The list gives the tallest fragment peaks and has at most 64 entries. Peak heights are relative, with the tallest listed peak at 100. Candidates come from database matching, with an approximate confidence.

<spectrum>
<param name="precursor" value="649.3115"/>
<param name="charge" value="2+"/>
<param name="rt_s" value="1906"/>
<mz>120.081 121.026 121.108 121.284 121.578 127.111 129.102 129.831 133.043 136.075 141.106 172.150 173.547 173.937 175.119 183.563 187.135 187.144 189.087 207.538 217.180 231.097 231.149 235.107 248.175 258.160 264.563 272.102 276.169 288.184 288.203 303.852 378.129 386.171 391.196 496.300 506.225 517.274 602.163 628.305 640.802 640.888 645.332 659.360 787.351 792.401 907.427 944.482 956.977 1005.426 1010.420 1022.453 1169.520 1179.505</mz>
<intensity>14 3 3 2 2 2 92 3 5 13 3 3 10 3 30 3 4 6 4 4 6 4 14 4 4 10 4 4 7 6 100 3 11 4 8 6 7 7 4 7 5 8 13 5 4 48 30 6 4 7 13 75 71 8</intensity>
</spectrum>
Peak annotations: 175.12 (y1) | 288.20 (y2) | 517.27 (y4) | 645.33 (y5) | 792.40 (y6) | 907.43 (y7) | 1022.45 (y8) | 1169.52 (y9) | 276.17 (b2) | 391.20 (b3) | 506.23 (b4) | 1010.42 (b8) | 628.31 (y5-NH3) | 1005.43 (y8-NH3) | 258.16 (b2-H2O) | 248.18 (a2) | 640.80 (prec-NH3 2+) | 378.13 (FDD internal) | 120.08 (imm(F))
Proposed peptide: KFDDFQNDLR [0.99]
Chemical formula: C57H84N16O19
Calculated monoisotopic mass: 1296.6099 Da
Backbone bonds with an ion: 8 of 9
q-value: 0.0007
Observed mass: 1296.608 Da
Stretches of unproven order: N7-D8

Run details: Proteolysis was carried out with trypsin. The instrument was Orbitrap Fusion.